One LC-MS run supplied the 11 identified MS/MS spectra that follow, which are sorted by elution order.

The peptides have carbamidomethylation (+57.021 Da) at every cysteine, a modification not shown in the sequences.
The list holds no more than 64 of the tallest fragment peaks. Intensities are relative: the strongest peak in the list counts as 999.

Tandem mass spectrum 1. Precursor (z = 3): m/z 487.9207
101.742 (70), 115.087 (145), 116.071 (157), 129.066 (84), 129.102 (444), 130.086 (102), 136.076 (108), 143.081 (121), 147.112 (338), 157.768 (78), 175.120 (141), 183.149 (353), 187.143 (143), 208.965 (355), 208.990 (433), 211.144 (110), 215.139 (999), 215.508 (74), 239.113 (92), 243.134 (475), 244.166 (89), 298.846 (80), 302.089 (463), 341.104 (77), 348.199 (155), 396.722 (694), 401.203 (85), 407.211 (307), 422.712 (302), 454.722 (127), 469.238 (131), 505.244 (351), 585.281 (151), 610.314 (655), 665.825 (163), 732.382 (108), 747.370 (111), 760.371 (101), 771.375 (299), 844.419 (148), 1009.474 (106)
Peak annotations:
175.120 → y1+
585.281 → y5+
771.375 → y7+
454.722 → y8++
1009.474 → y9+
505.244 → y9++
610.314 → y11++
407.211 → y11+++
243.134 → b2+
665.825 → y12-H2O++
215.139 → a2+
Top candidate: IEPITHSVGHSER (almost certain)
Precursor mass error: +2.1 ppm
Bond coverage: 6 of 12
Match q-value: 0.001

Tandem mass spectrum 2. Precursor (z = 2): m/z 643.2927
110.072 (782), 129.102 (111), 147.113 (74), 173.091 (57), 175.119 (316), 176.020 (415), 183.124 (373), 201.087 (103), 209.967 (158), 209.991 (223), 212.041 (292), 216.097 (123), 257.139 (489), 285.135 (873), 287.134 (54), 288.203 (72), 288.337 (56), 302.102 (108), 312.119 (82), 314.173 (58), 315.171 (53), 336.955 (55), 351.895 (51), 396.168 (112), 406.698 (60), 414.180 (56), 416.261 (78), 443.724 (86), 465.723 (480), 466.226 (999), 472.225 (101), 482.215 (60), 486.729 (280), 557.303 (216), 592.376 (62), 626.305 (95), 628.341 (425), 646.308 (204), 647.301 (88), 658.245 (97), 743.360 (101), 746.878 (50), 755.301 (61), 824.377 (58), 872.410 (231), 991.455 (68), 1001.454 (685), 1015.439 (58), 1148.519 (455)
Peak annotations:
175.119 → y1+
557.303 → y5+
628.341 → y6+
743.360 → y7+
872.410 → y8+
1001.454 → y9+
1148.519 → y10+
285.135 → b2+
414.180 → b3+
658.245 → b5+
287.134 → y2-NH3+
396.168 → b3-H2O+
257.139 → a2+
110.072 → H immonium
Top candidate: HFEEDAPGVER (almost certain)
Precursor mass error: -2.0 ppm
Bond coverage: 7 of 10
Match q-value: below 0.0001

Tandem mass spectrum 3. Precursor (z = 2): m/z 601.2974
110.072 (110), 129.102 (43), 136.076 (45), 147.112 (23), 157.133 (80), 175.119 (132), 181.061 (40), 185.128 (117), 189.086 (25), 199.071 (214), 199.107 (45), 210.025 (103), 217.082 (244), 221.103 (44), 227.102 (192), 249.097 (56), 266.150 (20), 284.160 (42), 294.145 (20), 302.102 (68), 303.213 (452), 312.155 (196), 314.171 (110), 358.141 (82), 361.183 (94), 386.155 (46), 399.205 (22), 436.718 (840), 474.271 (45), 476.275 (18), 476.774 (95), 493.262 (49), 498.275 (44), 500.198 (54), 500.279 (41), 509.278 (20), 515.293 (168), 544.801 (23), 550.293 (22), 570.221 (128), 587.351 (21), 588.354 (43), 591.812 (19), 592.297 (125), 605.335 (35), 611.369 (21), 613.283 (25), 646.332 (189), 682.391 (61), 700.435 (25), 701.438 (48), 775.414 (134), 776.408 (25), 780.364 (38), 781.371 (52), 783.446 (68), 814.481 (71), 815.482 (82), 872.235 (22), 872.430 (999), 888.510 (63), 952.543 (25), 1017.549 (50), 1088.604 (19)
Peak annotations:
175.119 → y1+
303.213 → y2+
515.293 → y4+
646.332 → y5+
872.430 → y7+
436.718 → y7++
493.262 → y8++
217.082 → b2+
199.071 → b2-H2O+
312.155 → b3-H2O+
189.086 → a2+
592.297 → precursor-H2O++
199.107 → internal-PE-CO
227.102 → internal-PE
358.141 → internal-PEM
570.221 → internal-PEMPD
Top candidate: ESIPEMPDKR (almost certain)
Precursor mass error: -0.5 ppm
Bond coverage: 6 of 9
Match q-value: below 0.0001

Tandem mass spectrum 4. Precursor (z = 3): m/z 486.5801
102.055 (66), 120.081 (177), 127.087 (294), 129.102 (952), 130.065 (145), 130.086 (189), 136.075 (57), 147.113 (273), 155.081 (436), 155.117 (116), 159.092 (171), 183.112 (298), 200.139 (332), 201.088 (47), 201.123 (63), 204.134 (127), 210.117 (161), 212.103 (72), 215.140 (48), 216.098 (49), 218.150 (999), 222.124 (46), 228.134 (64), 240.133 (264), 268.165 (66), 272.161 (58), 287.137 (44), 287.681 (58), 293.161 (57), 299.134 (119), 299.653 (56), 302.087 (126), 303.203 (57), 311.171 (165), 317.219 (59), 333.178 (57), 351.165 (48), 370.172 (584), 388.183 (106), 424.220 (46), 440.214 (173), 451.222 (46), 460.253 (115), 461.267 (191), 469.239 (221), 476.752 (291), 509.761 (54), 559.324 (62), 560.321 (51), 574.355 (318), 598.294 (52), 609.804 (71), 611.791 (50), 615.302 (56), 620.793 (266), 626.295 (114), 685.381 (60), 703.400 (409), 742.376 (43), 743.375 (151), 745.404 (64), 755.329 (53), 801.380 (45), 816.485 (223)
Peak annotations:
147.113 → y1+
218.150 → y2+
333.178 → y3+
461.267 → y4+
574.355 → y5+
287.681 → y5++
703.400 → y6+
509.761 → y8++
609.804 → y10++
240.133 → b2+
311.171 → b3+
440.214 → b4+
626.295 → b5+
755.329 → b6+
620.793 → b10++
129.102 → y1-H2O+
130.086 → y1-NH3+
200.139 → y2-H2O+
201.123 → y2-NH3+
685.381 → y6-H2O+
222.124 → b2-H2O+
293.161 → b3-H2O+
611.791 → b10-H2O++
598.294 → a5+
102.055 → E immonium
159.092 → W immonium
Top candidate: [-17.0265]-QKAEWEELKDAK (almost certain)
Precursor mass error: -0.9 ppm
Bond coverage: 10 of 11
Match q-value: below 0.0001

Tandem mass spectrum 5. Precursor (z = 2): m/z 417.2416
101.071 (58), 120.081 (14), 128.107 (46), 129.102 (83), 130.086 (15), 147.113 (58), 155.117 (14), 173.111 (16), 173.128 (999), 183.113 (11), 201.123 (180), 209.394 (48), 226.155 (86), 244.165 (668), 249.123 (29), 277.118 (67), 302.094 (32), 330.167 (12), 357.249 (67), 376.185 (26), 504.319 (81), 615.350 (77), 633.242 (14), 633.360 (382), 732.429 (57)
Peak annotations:
147.113 → y1+
244.165 → y2+
357.249 → y3+
504.319 → y4+
633.360 → y5+
732.429 → y6+
201.123 → b2+
330.167 → b3+
129.102 → y1-H2O+
130.086 → y1-NH3+
226.155 → y2-H2O+
615.350 → y5-H2O+
183.113 → b2-H2O+
173.128 → a2+
249.123 → internal-EF-CO
277.118 → internal-EF
376.185 → internal-VEF
120.081 → F immonium
Top candidate: TVEFLPK (almost certain)
Precursor mass error: -1.0 ppm
Bond coverage: 6 of 6
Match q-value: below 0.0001

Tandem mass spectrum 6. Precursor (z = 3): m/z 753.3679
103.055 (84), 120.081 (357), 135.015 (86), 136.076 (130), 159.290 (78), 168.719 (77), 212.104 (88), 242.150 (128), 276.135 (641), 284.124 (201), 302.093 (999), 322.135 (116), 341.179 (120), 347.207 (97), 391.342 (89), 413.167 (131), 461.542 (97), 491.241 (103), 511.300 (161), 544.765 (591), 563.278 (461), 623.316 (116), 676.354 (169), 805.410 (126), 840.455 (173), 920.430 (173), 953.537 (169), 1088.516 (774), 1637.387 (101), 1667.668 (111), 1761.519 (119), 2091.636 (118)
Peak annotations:
347.207 → y3+
563.278 → y5+
676.354 → y6+
805.410 → y7+
920.430 → y8+
1088.516 → y10+
544.765 → y10++
284.124 → internal-PAD
413.167 → internal-PADE
Top candidate: EQWNEKELLPADEITDTAR (highly likely)
Precursor mass error: -1.9 ppm
Bond coverage: 6 of 18
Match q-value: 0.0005

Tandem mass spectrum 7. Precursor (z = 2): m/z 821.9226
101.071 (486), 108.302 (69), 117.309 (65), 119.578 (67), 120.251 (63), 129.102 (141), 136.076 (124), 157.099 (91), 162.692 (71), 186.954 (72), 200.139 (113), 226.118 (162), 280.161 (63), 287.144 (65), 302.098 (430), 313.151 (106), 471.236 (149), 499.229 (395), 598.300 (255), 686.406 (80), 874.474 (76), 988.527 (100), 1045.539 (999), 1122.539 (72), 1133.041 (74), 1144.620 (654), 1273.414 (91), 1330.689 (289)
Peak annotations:
874.474 → y8+
988.527 → y10+
1045.539 → y11+
1144.620 → y12+
1330.689 → y13+
313.151 → b3+
499.229 → b4+
598.300 → b5+
157.099 → a2+
471.236 → a4+
226.118 → internal-PQ
101.071 → Q immonium
Top candidate: SPQWVGGGTVFGPTPR (highly likely)
Precursor mass error: +2.6 ppm
Bond coverage: 5 of 15
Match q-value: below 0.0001

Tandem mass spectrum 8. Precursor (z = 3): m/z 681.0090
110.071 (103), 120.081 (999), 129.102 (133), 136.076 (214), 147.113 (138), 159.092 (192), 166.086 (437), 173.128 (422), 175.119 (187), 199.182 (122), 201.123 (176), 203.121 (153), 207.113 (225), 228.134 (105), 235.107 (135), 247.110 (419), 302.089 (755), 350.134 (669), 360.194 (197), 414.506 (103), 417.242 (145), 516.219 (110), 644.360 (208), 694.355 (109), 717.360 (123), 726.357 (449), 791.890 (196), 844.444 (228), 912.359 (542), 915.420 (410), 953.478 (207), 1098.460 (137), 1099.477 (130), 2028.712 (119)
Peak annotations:
147.113 → y1+
953.478 → y9+
726.357 → y14++
791.890 → y15++
247.110 → b2+
360.194 → b3+
129.102 → y1-H2O+
717.360 → y14-H2O++
350.134 → internal-FSD
120.081 → F immonium
Top candidate: VM[+15.9949]LVMPSQSVFSDSGNAKK (highly likely)
Precursor mass error: +1.6 ppm
Bond coverage: 6 of 18
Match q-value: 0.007

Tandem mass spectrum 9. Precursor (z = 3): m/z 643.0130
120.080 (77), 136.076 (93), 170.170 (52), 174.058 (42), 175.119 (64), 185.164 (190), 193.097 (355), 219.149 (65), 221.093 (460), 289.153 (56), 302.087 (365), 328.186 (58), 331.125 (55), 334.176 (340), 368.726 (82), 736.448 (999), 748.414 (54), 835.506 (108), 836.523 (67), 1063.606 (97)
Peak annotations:
175.119 → y1+
736.448 → y6+
368.726 → y6++
835.506 → y7+
1063.606 → y9+
221.093 → b2+
334.176 → b3+
193.097 → a2+
328.186 → internal-LVD
331.125 → internal-DSGA
136.076 → Y immonium
Top candidate: GYLVDSGATDLVPHIITR (highly likely)
Precursor mass error: -2.0 ppm
Bond coverage: 6 of 17
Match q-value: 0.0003

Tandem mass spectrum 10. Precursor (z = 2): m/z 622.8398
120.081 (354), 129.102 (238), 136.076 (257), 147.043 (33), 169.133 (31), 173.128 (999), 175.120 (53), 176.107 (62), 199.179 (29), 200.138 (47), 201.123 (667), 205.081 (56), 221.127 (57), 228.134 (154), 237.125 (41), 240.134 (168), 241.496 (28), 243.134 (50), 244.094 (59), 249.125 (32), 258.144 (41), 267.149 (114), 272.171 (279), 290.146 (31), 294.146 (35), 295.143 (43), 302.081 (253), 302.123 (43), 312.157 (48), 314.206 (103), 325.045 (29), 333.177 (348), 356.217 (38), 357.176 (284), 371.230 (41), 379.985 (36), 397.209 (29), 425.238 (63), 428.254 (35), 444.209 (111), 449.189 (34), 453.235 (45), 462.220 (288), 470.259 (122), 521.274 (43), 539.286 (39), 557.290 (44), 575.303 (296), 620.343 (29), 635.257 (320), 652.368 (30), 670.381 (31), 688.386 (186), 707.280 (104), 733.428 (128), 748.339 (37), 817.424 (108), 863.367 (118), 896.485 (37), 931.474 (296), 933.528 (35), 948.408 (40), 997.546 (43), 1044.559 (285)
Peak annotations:
205.081 → y2+
333.177 → y3+
462.220 → y4+
575.303 → y5+
688.386 → y6+
817.424 → y7+
931.474 → y8+
1044.559 → y9+
201.123 → b2+
314.206 → b3+
428.254 → b4+
557.290 → b5+
670.381 → b6+
444.209 → y4-H2O+
539.286 → b5-H2O+
652.368 → b6-H2O+
173.128 → a2+
200.138 → internal-LN-CO
228.134 → internal-LN
240.134 → internal-EK-H2O
243.134 → internal-EL
244.094 → internal-NE
258.144 → internal-EK
356.217 → internal-ELI
357.176 → internal-LNE
371.230 → internal-IEK
470.259 → internal-ILNE
Top candidate: SILNELIEKGE (almost certain)
Precursor mass error: -0.8 ppm
Bond coverage: 8 of 10
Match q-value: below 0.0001

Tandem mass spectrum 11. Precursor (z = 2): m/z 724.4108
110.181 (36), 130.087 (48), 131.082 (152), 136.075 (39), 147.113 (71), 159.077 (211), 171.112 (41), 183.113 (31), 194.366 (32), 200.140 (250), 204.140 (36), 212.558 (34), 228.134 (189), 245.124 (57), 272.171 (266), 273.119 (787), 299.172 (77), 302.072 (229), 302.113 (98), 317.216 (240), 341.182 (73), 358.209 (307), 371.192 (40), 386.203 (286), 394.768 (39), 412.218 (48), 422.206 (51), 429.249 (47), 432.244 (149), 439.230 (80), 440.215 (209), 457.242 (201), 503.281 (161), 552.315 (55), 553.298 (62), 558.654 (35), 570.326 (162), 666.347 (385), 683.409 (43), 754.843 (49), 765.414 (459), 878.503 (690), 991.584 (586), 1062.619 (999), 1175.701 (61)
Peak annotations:
147.113 → y1+
317.216 → y3+
432.244 → y4+
503.281 → y5+
666.347 → y6+
765.414 → y7+
878.503 → y8+
991.584 → y9+
1062.619 → y10+
1175.701 → y11+
159.077 → b2+
273.119 → b3+
386.203 → b4+
457.242 → b5+
570.326 → b6+
683.409 → b7+
130.087 → y1-NH3+
439.230 → b5-H2O+
440.215 → b5-NH3+
552.315 → b6-H2O+
553.298 → b6-NH3+
131.082 → a2+
245.124 → a3+
358.209 → a4+
429.249 → a5+
171.112 → internal-GI
200.140 → internal-NI-CO
228.134 → internal-NI
299.172 → internal-ANI
136.075 → Y immonium
Top candidate: SANIALLVYADGIK (almost certain)
Precursor mass error: -0.8 ppm
Bond coverage: 11 of 13
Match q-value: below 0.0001

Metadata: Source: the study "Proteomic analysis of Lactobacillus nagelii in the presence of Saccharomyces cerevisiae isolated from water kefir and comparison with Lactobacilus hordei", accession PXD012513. Conditions of this sample: organism: Liquorilactobacillus hordei; strain: TMW 1.1822; material: whole culture cells; treatment: none (single culture); time: 10 hour; medium: water kefir medium. The peptides come from proteins digested with trypsin. Spectra were acquired by HCD fragmentation; the instrument was Q Exactive HF.